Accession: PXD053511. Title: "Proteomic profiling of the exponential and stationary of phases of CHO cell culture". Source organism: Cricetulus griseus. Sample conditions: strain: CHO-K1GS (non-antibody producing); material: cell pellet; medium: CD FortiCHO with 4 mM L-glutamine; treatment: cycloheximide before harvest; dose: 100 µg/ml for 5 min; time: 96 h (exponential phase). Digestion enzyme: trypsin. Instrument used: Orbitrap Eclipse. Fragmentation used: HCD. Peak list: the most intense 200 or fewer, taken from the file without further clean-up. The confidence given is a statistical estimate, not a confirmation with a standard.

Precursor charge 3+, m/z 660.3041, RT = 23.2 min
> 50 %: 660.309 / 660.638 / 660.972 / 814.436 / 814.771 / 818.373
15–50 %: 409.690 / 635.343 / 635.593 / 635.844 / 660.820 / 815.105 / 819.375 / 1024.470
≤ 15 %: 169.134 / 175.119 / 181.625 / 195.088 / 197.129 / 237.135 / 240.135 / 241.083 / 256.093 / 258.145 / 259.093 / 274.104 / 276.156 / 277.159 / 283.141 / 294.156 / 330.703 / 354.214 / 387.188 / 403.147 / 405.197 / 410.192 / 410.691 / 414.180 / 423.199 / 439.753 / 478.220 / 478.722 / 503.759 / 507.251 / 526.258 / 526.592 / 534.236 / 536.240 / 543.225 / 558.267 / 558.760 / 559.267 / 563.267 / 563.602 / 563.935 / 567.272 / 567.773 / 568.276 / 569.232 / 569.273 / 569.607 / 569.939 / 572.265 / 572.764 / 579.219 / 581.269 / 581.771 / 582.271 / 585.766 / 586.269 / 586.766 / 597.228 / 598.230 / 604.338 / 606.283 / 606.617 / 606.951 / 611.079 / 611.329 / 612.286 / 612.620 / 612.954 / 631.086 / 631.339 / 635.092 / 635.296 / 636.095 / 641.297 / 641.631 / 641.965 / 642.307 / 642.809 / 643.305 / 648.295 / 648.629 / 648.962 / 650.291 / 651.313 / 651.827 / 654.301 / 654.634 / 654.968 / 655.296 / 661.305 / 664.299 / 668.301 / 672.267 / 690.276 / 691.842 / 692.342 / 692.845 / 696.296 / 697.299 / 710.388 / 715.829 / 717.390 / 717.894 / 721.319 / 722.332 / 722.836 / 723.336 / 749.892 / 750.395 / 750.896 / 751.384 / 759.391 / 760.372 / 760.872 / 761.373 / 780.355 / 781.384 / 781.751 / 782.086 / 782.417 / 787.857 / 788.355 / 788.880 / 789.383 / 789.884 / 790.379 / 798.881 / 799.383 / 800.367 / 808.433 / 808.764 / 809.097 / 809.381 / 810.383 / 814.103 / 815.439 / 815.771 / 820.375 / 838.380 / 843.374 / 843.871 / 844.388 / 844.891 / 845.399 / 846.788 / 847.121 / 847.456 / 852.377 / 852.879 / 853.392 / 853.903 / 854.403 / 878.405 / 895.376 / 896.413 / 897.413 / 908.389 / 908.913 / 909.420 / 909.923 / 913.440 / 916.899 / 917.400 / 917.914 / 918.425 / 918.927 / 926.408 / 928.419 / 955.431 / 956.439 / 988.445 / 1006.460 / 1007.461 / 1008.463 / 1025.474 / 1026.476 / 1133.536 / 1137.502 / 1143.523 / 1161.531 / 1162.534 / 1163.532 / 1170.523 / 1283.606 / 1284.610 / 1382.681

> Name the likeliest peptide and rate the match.
1) GSEEGHVLSQHPGQMEEK (prob. 99%)

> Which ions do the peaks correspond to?
276.156: y2, 405.197: y3, 536.240: y4, 664.299: y5, 721.319: y6, 818.373: y7, 409.690: y7(2+), 955.431: y8, 478.220: y8(2+), 1170.523: y10, 585.766: y10(2+), 1283.606: y11, 642.307: y11(2+), 1382.681: y12, 691.842: y12(2+), 760.372: y13(2+), 788.880: y14(2+), 569.273: y15(3+), 612.286: y16(3+), 641.297: y17(3+), 274.104: b3, 403.147: b4, 597.228: b6, 696.296: b7, 809.381: b8, 896.413: b9, 1024.470: b10, 1161.531: b11, 581.269: b11(2+), 722.332: b14(2+), 787.857: b15(2+), 852.377: b16(2+), 916.899: b17(2+), 258.145: y2-18, 387.188: y3-18, 800.367: y7-18, 908.913: y16-18(2+), 256.093: b3-18, 579.219: b6-18, 878.405: b9-18, 1006.460: b10-18, 1143.523: b11-18, 572.265: b11-18(2+), 843.374: b16-18(2+), 843.871: b16-17(2+), 908.389: b17-17(2+), 569.232: a6, 668.301: a7, 781.384: a8, 1133.536: a11, 654.301: prec-18(3+), 195.088: GH internal, 237.135: HV internal, 241.083: EE-18 internal, 259.093: EE internal, 283.141: PGQ internal, 294.156: GHV internal, 414.180: PGQM internal, 423.199: EGHV internal, 543.225: PGQME internal, 672.267: PGQMEE internal, 277.159: y2 iso1, 410.192: y7(2+) iso1, 410.691: y7(2+) iso2, 478.722: y8(2+) iso1, 569.607: y15(3+) iso1, 569.939: y15(3+) iso2, 572.764: b11-18(2+) iso1, 581.771: b11(2+) iso1, 582.271: b11(2+) iso2, 586.269: y10(2+) iso1, 586.766: y10(2+) iso2, 598.230: b6 iso1, 612.620: y16(3+) iso1, 612.954: y16(3+) iso2, 641.631: y17(3+) iso1, 641.965: y17(3+) iso2, 642.809: y11(2+) iso1, 643.305: y11(2+) iso2, 654.634: prec-18(3+) iso1, 654.968: prec-18(3+) iso2, 655.296: prec-18(3+) iso3, 692.342: y12(2+) iso1, 692.845: y12(2+) iso2, 697.299: b7 iso1, 722.836: b14(2+) iso1, 723.336: b14(2+) iso2, 760.872: y13(2+) iso1, 761.373: y13(2+) iso2, 788.355: b15(2+) iso1, 789.383: y14(2+) iso1, 789.884: y14(2+) iso2, 790.379: y14(2+) iso3, 810.383: b8 iso1, 819.375: y7 iso1, 820.375: y7 iso2, 852.879: b16(2+) iso1, 897.413: b9 iso1, 909.420: y16-18(2+) iso1, 909.923: y16-18(2+) iso2, 917.400: b17(2+) iso1, 956.439: y8 iso1, 1007.461: b10-18 iso1, 1008.463: b10-18 iso2, 1025.474: b10 iso1, 1026.476: b10 iso2, 1162.534: b11 iso1, 1163.532: b11 iso2, 1284.610: y11 iso1